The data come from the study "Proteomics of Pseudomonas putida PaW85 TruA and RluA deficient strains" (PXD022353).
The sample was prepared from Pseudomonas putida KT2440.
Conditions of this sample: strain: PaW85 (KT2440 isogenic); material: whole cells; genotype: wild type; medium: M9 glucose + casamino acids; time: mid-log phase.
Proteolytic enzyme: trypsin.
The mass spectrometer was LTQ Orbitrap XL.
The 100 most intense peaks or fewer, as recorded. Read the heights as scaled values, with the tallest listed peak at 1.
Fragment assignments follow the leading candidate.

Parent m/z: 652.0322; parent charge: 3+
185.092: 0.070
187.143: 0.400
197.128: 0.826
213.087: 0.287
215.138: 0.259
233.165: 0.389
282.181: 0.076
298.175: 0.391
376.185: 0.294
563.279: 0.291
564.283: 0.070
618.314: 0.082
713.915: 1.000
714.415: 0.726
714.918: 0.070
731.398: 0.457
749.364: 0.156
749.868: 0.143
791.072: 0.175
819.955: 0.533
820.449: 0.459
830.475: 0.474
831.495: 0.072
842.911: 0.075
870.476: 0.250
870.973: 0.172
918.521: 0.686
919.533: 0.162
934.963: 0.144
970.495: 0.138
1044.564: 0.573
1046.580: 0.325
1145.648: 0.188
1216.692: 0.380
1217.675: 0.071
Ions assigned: 831.495 y7; 918.521 y8; 1046.580 y9; 1145.648 y10; 1216.692 y11; 713.915 y13++; 819.955 y15++; 870.476 y16++; 215.138 b2; 197.128 b2-H2O; 298.175 b3-H2O; 187.143 a2; 185.092 internal-PD-CO; 213.087 internal-PD; 282.181 internal-PIA; 714.415 y13++ M+1; 714.918 y13++ M+2; 870.973 y16++ M+1
Call: LTTPDPIAVQSTLNDLKK
How sure: 85%
Modified residues: none
Theoretical neutral mass: 1953.0783 Da
Precursor error: -1.8 ppm
Matched intensity: 62%
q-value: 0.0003
Protein match: UDP-N-acetylmuramoyl-L-alanyl-D-glutamate--2,6-diaminopimelate ligase (murE, Q88N81)
Position in protein: 150-167
Precursor neutral mass: 1953.075 Da